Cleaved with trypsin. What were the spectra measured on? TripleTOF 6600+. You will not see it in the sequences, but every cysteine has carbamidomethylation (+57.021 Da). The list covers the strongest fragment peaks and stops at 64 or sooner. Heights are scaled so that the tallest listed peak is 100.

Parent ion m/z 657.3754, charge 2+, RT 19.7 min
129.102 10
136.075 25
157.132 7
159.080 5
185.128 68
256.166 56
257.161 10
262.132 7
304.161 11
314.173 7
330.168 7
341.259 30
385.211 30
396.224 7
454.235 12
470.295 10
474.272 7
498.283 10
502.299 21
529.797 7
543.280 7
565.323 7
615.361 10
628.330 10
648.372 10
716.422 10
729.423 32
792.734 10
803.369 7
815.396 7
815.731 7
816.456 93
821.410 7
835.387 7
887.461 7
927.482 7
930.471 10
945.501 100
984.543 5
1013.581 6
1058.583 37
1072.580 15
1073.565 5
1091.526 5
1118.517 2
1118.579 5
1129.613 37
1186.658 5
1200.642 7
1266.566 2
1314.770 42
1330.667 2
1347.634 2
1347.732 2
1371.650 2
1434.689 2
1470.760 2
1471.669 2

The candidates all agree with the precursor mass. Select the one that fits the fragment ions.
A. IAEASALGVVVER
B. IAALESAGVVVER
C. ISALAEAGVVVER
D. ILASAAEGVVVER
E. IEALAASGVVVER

IAALESAGVVVER, candidate B. Matched b and y ion counts: 9 for A, 13 for B, 4 for C, 3 for D and 6 for E.

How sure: high, 99%
Fragment ions:
- y2, 304.161
- y4, 502.299
- y7, 729.423
- y8, 816.456
- y9, 945.501
- y10, 1058.583
- y10++, 529.797
- y11, 1129.613
- y11++, 565.323
- y12, 1200.642
- b2, 185.128
- b3, 256.166
- b5, 498.283
- y9-H2O, 927.482
- a2, 157.132
- a5, 470.295
- prec-H2O++, 648.372
- internal ALE, 314.173
- internal LES, 330.168
- internal AALE, 385.211